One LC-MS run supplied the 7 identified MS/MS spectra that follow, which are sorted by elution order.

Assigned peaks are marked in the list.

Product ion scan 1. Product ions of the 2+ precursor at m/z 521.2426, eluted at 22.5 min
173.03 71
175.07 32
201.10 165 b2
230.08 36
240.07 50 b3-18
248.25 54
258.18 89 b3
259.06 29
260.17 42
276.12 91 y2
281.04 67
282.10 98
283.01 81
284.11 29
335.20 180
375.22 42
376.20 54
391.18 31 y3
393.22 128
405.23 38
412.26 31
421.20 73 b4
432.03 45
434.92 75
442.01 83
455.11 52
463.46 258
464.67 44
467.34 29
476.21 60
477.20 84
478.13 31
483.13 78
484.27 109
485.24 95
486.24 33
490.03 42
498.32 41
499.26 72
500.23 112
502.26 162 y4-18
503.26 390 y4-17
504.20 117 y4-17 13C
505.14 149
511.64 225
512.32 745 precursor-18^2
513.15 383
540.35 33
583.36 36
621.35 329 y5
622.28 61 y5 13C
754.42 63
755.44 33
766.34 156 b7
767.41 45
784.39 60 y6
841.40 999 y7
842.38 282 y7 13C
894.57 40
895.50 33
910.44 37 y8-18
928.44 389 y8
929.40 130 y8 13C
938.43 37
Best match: ISGYTEDEK - 0.99
Formula: C44H68N10O19; Matched intensity: 56%; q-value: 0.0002; Taxon: Acidithiobacillus caldus; Precursor neutral mass: 1040.471 Da

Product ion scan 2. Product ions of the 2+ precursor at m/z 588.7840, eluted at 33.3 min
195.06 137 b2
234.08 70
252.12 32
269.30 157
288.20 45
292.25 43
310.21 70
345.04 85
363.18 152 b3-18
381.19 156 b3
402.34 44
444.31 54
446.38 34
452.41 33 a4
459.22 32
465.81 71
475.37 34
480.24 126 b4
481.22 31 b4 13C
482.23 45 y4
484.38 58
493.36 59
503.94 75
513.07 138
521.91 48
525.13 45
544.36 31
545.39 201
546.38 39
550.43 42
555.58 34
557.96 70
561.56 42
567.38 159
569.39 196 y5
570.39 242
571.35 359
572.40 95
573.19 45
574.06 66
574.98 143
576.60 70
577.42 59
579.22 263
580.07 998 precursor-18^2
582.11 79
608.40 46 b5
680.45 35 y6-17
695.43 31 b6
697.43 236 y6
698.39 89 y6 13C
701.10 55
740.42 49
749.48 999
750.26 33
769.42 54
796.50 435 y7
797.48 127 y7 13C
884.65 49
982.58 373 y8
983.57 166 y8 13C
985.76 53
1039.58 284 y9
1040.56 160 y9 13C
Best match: HGWVQSYGSR - 0.99
Formula: C52H73N17O15; Matched intensity: 46%; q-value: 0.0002; Taxon: Acidithiobacillus caldus; Precursor neutral mass: 1175.553 Da

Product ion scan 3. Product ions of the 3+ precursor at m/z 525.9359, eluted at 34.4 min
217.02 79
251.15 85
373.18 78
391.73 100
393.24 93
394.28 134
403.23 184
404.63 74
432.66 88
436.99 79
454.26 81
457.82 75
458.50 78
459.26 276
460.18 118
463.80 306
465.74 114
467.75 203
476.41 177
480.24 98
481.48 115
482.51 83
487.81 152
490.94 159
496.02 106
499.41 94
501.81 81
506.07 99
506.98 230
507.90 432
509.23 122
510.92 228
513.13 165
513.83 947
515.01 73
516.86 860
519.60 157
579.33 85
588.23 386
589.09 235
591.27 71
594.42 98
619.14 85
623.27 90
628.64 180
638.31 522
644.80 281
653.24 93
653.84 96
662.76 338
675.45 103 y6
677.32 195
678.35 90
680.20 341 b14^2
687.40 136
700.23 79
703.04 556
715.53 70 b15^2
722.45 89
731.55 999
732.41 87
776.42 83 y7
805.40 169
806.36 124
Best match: SPVSGTVTATNEDVAK - 0.90
Formula: C65H110N18O27; Matched intensity: 5%; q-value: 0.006; Taxon: Acidithiobacillus caldus; Precursor neutral mass: 1574.786 Da

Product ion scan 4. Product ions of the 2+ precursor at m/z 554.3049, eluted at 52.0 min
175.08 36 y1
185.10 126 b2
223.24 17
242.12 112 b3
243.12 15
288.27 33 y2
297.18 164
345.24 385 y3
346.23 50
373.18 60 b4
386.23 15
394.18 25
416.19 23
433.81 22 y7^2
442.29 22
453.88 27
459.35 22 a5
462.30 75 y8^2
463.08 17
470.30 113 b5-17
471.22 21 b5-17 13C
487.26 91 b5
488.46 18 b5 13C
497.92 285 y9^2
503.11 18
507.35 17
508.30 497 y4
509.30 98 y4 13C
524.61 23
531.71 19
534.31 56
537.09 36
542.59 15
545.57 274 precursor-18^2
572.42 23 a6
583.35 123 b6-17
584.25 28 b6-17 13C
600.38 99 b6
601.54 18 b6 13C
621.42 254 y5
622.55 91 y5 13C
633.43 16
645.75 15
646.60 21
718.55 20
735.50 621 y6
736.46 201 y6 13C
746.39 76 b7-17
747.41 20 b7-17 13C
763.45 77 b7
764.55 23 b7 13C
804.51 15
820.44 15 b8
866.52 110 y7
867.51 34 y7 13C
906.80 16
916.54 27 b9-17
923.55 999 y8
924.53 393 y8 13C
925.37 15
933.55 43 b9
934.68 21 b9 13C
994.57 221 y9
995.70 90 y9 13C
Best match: IAGMNLYGLR - 0.99
Formula: C49H82N14O13S; Matched intensity: 90%; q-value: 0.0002; Precursor neutral mass: 1106.595 Da

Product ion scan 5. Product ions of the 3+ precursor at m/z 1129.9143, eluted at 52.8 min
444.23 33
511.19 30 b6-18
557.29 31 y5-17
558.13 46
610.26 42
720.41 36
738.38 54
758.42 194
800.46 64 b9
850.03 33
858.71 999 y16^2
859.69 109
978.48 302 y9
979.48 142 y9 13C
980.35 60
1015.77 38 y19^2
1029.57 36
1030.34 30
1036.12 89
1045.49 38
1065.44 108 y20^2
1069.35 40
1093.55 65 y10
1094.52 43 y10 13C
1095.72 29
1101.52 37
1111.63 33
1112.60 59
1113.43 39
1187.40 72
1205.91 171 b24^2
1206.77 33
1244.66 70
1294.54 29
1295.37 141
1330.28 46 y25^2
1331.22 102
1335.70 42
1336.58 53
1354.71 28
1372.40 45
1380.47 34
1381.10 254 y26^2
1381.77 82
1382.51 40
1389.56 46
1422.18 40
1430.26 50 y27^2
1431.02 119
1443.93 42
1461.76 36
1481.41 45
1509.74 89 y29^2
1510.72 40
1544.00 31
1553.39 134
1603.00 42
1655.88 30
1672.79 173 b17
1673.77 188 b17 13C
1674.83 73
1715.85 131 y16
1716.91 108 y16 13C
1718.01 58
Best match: SPVSGTVTATNEDVAKDPGLINKDPYGSGWIAK - 0.90
Formula: C149H235N39O51; Matched intensity: 54%; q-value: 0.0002; Taxon: Acidithiobacillus caldus; Precursor neutral mass: 3386.721 Da

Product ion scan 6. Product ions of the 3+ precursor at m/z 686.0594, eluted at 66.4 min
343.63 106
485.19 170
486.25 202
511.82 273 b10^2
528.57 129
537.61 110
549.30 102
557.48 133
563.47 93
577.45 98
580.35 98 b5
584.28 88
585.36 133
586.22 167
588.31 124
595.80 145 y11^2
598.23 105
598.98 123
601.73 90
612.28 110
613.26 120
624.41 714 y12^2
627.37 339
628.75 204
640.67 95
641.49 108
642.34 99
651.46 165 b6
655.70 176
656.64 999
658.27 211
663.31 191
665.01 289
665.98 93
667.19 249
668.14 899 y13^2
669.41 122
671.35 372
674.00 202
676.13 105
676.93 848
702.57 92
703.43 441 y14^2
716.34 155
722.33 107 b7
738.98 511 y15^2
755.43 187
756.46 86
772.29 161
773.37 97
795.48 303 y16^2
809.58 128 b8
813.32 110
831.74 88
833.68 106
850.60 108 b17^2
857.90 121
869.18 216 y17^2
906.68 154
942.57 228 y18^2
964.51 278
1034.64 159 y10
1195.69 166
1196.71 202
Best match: TAFFLAASGRPGPVLVDIPK - 0.99
Formula: C97H154N24O25; Matched intensity: 34%; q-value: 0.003; Precursor neutral mass: 2055.156 Da

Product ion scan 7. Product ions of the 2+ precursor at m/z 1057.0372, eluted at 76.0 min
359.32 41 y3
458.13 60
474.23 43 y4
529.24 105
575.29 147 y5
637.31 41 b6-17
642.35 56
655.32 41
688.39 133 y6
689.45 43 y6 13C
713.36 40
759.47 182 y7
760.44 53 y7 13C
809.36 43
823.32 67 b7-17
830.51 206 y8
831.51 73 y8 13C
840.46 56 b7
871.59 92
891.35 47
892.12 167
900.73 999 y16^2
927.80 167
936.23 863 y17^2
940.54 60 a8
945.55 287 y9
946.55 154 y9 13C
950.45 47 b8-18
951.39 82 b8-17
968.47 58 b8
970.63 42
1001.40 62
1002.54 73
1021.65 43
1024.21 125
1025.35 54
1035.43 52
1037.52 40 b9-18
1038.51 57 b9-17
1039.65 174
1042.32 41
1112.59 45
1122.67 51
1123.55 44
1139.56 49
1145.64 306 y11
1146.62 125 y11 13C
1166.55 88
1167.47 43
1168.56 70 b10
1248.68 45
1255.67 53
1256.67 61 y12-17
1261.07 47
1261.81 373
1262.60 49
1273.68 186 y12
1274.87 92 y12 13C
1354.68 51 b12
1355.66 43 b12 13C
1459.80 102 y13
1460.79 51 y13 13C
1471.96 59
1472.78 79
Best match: IEAPENWQSLDAALTDLAR - 0.99
Formula: C92H145N25O32; Matched intensity: 66%; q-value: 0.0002; Taxon: Acidithiobacillus caldus; Precursor neutral mass: 2112.060 Da

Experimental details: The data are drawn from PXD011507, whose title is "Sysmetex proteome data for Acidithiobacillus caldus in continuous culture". The sample was obtained from Acidithiobacillus caldus. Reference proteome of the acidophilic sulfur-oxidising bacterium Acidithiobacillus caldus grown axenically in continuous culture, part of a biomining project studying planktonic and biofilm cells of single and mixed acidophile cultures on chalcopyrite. Sample details: strain: DSM 8584; genome: GCF_000175575.2; setting: axenic continuous culture, 38 °C; medium: Mackintosh basal salt medium with 5 mM potassium tetrathionate, pH 2.0. The peptides come from proteins digested with trypsin. Spectra from LTQ Orbitrap Elite, fragmentation method CID. Low-resolution MS/MS; allow 0.5 m/z on fragment masses.